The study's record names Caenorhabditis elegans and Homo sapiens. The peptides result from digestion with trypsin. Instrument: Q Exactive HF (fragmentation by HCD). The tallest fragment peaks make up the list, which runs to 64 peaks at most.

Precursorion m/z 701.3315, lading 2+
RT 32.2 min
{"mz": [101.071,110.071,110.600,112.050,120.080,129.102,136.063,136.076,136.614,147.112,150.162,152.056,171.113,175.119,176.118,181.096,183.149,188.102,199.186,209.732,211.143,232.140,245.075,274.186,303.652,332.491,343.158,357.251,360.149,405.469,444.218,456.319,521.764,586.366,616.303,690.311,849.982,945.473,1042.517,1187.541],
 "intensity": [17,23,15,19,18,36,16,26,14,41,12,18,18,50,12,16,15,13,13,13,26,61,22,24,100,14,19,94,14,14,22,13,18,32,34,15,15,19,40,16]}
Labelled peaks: 175.119 y1 +R | 232.140 y2 +G | 444.218 y4 +PN(deam) | 616.303 y6 +TA | 945.473 y9 +TLD | 1042.517 y10 +P | 521.764 y10²⁺ | 360.149 b4 | 101.071 a1 | 188.102 a2
Peptide: QSGSPTLDTAPN(deam)GR - leaning, 80%